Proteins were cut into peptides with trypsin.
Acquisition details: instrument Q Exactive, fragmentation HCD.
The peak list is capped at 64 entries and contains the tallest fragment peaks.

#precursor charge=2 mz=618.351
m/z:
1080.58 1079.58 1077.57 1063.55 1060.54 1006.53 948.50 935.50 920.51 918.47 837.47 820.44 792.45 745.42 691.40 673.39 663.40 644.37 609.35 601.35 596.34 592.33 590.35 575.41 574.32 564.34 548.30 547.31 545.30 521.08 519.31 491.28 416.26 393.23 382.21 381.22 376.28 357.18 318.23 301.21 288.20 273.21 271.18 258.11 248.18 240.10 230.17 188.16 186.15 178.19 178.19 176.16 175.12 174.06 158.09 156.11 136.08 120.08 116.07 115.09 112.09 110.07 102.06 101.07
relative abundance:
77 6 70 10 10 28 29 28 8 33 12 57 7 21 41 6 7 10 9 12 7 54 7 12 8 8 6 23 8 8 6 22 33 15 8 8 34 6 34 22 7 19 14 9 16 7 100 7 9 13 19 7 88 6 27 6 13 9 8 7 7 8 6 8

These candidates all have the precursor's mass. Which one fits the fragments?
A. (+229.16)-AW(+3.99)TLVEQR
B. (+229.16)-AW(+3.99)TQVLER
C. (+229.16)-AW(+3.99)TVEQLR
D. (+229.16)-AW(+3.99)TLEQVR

The peptide is (+229.16)-AW(+3.99)TVEQLR (C).

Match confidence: strong
Annotation: 101.07 = imm. Q; 102.06 = imm. E; 112.09 = imm. R-NH3; 158.09 = y1-NH3; 175.12 = y1; 230.17 = tag ion; 240.10 = int EQ-H2O; 258.11 = int EQ; 271.18 = y2-NH3; 273.21 = a1; 288.20 = y2; 301.21 = b1; 357.18 = int VEQ; 416.26 = y3; 491.28 = b2; 545.30 = y4; 564.34 = a3; 574.32 = b3-H2O; 592.33 = b3; 609.35 = precursor-H2O++; 644.37 = y5; 663.40 = a4; 673.39 = b4-H2O; 691.40 = b4; 745.42 = y6; 792.45 = a5; 820.44 = b5; 918.47 = y7-NH3; 920.51 = a6; 935.50 = y7; 948.50 = b6